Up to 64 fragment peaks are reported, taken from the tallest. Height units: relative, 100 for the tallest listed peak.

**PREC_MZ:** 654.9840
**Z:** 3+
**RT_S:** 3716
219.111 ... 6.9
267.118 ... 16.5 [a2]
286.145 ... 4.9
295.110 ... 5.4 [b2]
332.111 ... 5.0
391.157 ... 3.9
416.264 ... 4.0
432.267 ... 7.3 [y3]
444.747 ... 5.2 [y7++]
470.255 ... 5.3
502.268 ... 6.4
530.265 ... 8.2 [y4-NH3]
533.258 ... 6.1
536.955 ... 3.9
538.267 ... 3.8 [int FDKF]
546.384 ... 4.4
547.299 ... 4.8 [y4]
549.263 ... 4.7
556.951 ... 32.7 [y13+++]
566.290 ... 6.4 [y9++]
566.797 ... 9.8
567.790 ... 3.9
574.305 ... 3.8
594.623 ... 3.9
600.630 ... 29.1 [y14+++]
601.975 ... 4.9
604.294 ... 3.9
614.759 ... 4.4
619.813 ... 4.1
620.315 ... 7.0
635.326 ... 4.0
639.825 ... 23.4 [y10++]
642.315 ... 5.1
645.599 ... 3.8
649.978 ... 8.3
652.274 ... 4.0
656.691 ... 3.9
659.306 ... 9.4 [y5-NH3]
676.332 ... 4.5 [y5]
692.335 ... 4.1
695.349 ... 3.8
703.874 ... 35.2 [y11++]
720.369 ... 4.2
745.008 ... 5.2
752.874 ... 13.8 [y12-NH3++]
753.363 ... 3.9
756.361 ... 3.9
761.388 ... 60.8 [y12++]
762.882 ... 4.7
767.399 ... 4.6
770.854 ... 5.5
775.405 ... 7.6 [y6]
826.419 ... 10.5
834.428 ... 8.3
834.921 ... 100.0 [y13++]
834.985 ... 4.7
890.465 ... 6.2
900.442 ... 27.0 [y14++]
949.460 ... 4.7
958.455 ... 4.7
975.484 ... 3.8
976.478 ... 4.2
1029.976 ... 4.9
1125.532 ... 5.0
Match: YMFDKFNEIVEDTRR
Conf.: high
PTMs: none; Molecular formula: C87H131N23O27S; Theoretical neutral mass: 1961.9305 Da; Matched intensity: 64%; Cleavages seen: 11 of 14; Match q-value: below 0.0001; Observed mass: 1961.930 Da; Order not shown by the fragments: N7-E8, T13-R15

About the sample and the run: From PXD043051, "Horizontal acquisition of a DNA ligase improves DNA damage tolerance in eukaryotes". The sample was obtained from Adineta vaga. Sample conditions: material: whole animal soluble protein extract. Enzyme: trypsin. What were the spectra measured on? timsTOF Pro.